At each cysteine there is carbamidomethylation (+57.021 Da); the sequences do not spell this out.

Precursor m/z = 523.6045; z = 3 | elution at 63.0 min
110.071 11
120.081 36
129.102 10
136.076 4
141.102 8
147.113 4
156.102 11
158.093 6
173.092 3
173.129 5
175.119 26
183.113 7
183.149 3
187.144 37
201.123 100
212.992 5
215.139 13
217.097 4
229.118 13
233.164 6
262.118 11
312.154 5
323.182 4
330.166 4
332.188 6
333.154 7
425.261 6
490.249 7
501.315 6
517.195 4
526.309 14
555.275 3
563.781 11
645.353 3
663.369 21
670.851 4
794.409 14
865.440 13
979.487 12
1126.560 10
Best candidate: DITLFNAMHTLHR [near certain, 99%]
Modifications: none | Molecular formula: C69H109N21O19S | Mass error: -0.8 ppm | Share of listed intensity explained: 82% | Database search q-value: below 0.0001 | Residues the ladder does not order: D1-I2, L11-H12
Interpreted peaks:
110.071  immonium H
120.081  immonium F
158.093  y1-17
175.119  y1
187.144  int(IT-28)
201.123  a2
215.139  int(IT)
229.118  b2
262.118  int(FN)
312.154  b3-18
323.182  y5-18^2
330.166  b3
332.188  y5^2
333.154  int(FNA)
425.261  y3
490.249  y8^2
526.309  y4
563.781  y9^2
645.353  y5-18
663.369  y5
670.851  y11^2
794.409  y6
865.440  y7
979.487  y8
1126.560  y9

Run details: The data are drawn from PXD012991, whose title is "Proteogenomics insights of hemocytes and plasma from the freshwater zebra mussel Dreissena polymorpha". The sample analysed here came from Dreissena polymorpha. The protease used was trypsin. The instrument used was Q Exactive.